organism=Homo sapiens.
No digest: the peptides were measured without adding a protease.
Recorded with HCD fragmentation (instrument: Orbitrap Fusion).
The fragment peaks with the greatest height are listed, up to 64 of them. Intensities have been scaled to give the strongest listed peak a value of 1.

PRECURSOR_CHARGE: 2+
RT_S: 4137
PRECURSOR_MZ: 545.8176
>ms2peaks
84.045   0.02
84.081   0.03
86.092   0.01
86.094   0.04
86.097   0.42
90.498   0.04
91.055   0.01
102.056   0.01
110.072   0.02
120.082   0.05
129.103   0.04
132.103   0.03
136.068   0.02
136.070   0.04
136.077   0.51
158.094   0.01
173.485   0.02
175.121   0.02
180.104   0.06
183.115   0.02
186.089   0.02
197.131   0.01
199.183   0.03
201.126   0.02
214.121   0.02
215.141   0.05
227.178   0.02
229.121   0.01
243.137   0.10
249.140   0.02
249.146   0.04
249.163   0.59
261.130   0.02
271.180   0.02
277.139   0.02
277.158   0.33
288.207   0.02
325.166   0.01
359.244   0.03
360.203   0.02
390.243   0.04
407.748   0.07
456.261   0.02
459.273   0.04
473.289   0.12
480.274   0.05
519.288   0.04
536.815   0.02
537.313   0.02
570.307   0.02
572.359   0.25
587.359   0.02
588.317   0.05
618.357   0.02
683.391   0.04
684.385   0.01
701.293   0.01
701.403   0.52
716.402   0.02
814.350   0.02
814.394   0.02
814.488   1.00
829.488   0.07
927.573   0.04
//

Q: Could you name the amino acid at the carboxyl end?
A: Leucine or isoleucine, L/I.

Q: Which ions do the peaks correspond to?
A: y1+ 132.103; y2+ 288.207; y3+ 359.244; y4+ 473.289; y5+ 572.359; y6+ 701.403; y7+ 814.488; y7++ 407.748; y8+ 927.573; b2+ 277.158; b3+ 390.243; b4+ 519.288; b5+ 618.357; b8++ 480.274; y2-NH3+ 271.180; y4-NH3+ 456.261; y6-H2O+ 683.391; a2+ 249.163; prec-H2O++ 536.815; prec-NH3++ 537.313; int. NA-CO 158.094; int. NA 186.089; int. II-CO 199.183; int. EV-CO 201.126; int. VN 214.121; int. IE-CO 215.141; int. II 227.178; int. EV 229.121; int. IE 243.137; immonium E-H2O 84.045; immonium L/I 86.097; immonium E 102.056; immonium Y 136.077

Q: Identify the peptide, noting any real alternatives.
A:
- YIIEVNARL [0.99]